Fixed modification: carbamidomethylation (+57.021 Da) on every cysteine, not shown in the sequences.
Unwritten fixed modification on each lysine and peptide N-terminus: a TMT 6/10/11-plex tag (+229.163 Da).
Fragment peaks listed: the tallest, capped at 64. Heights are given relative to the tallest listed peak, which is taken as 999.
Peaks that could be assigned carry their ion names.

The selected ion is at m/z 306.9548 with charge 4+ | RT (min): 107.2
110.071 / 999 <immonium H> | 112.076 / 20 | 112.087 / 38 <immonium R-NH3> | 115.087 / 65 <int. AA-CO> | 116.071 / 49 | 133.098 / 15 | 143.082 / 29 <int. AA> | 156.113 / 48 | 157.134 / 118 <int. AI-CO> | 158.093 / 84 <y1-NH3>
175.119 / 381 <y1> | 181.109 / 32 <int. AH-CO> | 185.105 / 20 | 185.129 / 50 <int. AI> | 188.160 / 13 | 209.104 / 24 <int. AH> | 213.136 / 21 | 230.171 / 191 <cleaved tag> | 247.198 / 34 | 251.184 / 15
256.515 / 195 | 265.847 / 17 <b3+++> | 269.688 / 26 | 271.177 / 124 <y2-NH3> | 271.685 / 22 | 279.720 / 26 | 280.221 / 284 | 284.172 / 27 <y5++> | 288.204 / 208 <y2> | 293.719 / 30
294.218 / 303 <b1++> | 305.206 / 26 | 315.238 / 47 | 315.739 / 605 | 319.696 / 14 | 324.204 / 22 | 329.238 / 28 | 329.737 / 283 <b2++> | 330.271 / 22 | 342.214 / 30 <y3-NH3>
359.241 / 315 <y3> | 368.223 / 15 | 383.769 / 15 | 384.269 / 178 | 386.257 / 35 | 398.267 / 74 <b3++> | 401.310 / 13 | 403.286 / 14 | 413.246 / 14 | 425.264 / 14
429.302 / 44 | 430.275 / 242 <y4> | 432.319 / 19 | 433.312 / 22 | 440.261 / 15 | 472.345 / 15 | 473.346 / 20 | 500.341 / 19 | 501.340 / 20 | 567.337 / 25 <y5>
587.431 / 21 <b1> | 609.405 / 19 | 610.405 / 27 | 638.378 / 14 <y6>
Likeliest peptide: KAHAAIR (99%)
Calculated mass: 1223.7868 Da
Backbone bonds with an ion: 6 of 6
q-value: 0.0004
Organism: Mus musculus
Order not shown by the fragments: none

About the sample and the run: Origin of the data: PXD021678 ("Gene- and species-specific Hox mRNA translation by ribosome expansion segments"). The sample under study is from Mus musculus. Experimental condition: strain: C3H/10T1/2; material: cell lysate; extract: 4xS1m aptamer RNA pulldown, RNase A eluate. Digest: trypsin. The instrument in this experiment was LTQ Orbitrap Elite; ions were fragmented by HCD.